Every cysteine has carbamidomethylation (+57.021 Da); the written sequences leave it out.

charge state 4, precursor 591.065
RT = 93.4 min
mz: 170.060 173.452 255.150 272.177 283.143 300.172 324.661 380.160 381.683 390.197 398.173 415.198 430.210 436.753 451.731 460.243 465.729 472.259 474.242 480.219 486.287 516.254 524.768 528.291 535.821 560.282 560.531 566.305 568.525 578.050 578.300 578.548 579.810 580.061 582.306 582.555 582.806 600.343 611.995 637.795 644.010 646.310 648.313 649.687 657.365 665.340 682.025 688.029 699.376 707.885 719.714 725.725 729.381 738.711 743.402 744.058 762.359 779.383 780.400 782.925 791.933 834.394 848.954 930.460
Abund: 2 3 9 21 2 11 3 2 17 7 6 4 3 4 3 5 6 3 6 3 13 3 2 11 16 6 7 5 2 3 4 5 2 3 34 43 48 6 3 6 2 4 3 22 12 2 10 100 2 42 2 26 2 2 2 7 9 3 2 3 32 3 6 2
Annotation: a2 272.18, int(NPA) 283.14, b2 300.17, b6-17^2+ 381.68, b6^2+ 390.20, b3 415.20, b7-17^2+ 430.21, y8^2+ 436.75, b8-17^2+ 465.73, y13^3+ 472.26, b8^2+ 474.24, int(DIHN) 480.22, y9^2+ 486.29, b9-17^2+ 516.25, b9^2+ 524.77, y10^2+ 535.82, y16^3+ 566.31, y11^2+ 600.34, y17^3+ 612.00, b11-17^2+ 637.80, b11^2+ 646.31, y18^3+ 649.69, y12^2+ 657.37, b5 665.34, y19^3+ 688.03, y13-17^2+ 699.38, y13^2+ 707.89, y20^3+ 725.73, y14^2+ 743.40, b6-17 762.36, b6 779.38, y15-18^2+ 782.93, y15^2+ 791.93, y16^2+ 848.95
Ranking:
1. WIDIHNPATNEVVGRVPQSTK (99%)
PTMs: none; Bond coverage: 13 of 20; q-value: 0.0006; From protein: Methylmalonate-semialdehyde/malonate-semialdehyde dehydrogenase [acylating], mitochondrial (Aldh6a1, Q9EQ20); Position in protein: 56-76; Observed mass: 2360.231 Da

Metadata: The specimen is from Mus musculus. Sample conditions: run type: fraction series; strain: C57BL/6; material: cerebellum; extract: synaptosome fraction; treatment: DSSO cross-linking; fraction: SCX fraction 18. Cleaved with trypsin. The measurements used LTQ Orbitrap Elite as the mass spectrometer and CID for fragmentation.